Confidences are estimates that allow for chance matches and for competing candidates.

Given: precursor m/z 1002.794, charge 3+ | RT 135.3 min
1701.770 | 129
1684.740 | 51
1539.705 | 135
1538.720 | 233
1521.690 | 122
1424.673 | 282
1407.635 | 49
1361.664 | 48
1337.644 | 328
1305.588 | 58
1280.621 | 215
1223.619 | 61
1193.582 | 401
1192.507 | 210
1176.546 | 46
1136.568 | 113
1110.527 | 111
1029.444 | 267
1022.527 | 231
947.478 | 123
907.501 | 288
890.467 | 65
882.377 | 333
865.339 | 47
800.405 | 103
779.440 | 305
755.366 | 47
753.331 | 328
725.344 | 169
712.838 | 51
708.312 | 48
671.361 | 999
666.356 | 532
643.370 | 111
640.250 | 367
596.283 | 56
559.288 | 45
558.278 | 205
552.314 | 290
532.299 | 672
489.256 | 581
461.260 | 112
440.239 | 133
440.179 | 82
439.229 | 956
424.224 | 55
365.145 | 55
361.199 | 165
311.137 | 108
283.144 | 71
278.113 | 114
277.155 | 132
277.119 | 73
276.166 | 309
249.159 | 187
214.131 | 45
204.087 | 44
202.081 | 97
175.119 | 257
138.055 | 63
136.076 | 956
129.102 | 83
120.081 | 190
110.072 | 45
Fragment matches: y1 = 175.12; y2 = 276.17; y3 = 439.23; y4 = 552.31; y5 = 666.36; y6 = 779.44; y7 = 907.50; y8 = 1022.53; y9 = 1136.57; y10 = 1193.58; y11 = 1280.62; y12 = 1337.64; y13 = 1424.67; y13(2+) = 712.84; y14 = 1538.72; y15 = 1701.77; b2 = 214.13; b3 = 361.20; b4 = 489.26; b5 = 640.25; b6 = 753.33; b7 = 882.38; b8 = 1029.44; b9 = 1192.51; b10 = 1305.59; y7-NH3 = 890.47; y14-NH3 = 1521.69; y15-NH3 = 1684.74; a4 = 461.26; a6 = 725.34; internal NS = 202.08; internal YL-CO = 249.16; internal EF = 277.12; internal YL = 277.16; internal YN = 278.11; internal FY-CO = 283.14; internal FY = 311.14; internal YNS = 365.15; internal FYL = 424.22; internal EFY = 440.18; immonium F = 120.08; immonium Y = 136.08
Sequence: RGFQC(+47.98)LEFYLYNSGSGNDQLNIYTR, 90%
PTMs: trioxidation on C5; Chemical formula: C131H192N36O44S; Share of listed intensity explained: 75%; Cleavages seen: 23 of 24; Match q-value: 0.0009; Source protein: Meprin A subunit beta (Mep1b, Q61847); Location: 337-361; Taxon: Mus musculus; Measured neutral mass: 3005.360 Da; Order taken from the database: R1-G2

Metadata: The sample was prepared from Mus musculus. Recorded for this sample: genotype: wild type; material: kidney; extract: integral membrane fraction (carbonate-extracted); time: adult. Protein digestion was performed with trypsin.